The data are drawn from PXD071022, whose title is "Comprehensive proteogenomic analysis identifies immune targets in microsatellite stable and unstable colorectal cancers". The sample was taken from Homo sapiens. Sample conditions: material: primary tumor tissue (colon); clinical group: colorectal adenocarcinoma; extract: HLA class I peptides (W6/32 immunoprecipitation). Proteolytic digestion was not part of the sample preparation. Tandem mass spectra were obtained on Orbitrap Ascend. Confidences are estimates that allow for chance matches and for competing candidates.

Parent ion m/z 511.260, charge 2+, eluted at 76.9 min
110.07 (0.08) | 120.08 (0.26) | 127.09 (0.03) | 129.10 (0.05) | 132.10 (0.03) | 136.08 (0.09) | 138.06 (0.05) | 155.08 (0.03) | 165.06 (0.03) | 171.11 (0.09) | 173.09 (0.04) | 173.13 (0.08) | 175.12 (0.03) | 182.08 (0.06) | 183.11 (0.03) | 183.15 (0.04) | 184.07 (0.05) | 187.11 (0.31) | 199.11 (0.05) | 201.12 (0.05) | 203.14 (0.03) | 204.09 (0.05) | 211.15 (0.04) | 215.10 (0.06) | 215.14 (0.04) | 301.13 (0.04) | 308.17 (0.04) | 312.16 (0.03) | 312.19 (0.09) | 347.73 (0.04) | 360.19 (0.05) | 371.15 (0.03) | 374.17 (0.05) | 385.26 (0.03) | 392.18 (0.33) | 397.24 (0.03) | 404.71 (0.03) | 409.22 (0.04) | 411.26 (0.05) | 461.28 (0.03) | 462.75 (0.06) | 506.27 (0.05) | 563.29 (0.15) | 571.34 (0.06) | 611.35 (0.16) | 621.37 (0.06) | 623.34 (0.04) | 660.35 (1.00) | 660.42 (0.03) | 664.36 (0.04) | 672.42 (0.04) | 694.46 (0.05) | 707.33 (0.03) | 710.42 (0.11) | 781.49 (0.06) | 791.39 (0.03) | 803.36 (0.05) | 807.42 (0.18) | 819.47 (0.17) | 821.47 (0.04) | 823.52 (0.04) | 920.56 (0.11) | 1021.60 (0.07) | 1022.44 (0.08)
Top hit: DVFPGPSFR
P(correct): 99%
Modified residues: none
Theoretical neutral mass: 1020.5029 Da
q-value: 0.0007
Source protein: SURP and G-patch domain-containing protein 2 (SUGP2, Q8IX01)
Organism: Homo sapiens
Order not fixed by the main ion series: D1-V2, S7-F8
Marked peaks: 175.12 -> y1; 409.22 -> y3; 506.27 -> y4; 563.29 -> y5; 660.35 -> y6; 807.42 -> y7; 215.10 -> b2; 187.11 -> a2; 120.08 -> immonium F